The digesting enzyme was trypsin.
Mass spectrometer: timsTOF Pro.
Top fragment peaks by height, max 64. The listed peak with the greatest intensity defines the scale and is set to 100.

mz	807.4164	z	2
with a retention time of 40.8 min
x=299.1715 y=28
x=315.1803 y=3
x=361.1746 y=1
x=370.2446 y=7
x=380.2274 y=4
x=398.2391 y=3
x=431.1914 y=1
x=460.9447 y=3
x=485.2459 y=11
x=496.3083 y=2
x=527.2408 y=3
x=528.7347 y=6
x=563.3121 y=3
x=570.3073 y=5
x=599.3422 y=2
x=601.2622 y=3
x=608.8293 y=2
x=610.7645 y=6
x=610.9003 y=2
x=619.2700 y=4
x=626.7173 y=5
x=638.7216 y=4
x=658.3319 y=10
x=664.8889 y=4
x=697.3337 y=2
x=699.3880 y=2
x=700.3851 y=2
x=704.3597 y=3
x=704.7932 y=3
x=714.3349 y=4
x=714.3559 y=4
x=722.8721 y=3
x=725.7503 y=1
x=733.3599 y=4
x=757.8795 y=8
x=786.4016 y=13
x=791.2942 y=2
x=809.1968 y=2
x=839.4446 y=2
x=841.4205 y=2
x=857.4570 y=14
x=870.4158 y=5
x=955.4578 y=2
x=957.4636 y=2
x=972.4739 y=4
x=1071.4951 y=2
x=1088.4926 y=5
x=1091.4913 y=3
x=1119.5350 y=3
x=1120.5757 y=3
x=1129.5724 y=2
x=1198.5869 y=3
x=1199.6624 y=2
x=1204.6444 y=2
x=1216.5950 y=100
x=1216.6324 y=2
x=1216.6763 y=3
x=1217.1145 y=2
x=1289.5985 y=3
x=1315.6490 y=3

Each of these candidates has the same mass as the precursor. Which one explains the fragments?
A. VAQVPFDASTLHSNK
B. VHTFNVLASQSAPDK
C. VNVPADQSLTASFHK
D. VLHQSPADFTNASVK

Select A (VAQVPFDASTLHSNK).

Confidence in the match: secure
What each peak is:
1216.5950: y11
299.1715: b3
857.4570: y8
786.4016: y7
485.2459: y4
658.3319: y12^2
757.8795: y14^2
370.2446: a4
380.2274: b4-H2O
972.4739: y9
619.2700: internal PFDAST
1198.5869: y11-H2O
1119.5350: y10
398.2391: b4
1315.6490: y12
699.3880: y6
839.4446: y8-H2O
955.4578: y9-NH3
1129.5724: b11
431.1914: internal PFDA